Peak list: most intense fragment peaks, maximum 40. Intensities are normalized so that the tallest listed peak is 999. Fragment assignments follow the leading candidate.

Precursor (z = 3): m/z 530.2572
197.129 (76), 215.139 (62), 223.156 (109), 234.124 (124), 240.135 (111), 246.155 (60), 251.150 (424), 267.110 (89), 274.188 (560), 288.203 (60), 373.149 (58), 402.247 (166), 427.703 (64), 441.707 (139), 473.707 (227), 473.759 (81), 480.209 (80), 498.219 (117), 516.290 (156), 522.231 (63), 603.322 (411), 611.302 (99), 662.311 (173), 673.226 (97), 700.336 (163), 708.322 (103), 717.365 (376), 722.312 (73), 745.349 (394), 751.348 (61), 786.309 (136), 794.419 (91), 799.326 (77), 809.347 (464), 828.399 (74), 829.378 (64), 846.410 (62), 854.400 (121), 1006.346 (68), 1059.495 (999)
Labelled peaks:
y2	288.203
y3	402.247
y4	516.290
y5	603.322
y6	717.365
y7	846.410
y6-17	700.336
y7-18	828.399
y7-17	829.378
b2-18	240.135
b4-18	498.219
b5-18	611.302
b7-18(2+)	427.703
Assignment: EKEELNENSNNIR, almost certain
Modifications: none | Chemical formula: C63H105N21O27 | Error: +0.6 ppm | Bond coverage: 6 of 12 | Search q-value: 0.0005 | Neutral mass: 1587.750 Da | Residues whose order the peaks leave open: E1-N6, I12-R13

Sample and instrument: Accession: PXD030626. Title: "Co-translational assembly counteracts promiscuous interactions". The sample was taken from Saccharomyces cerevisiae. Recorded for this sample: material: affinity pull-down eluate. The enzyme used for digestion was trypsin. Instrument for these spectra: Orbitrap Fusion Lumos. Where isotope peaks gave a fragment's charge, it was converted to its singly charged m/z.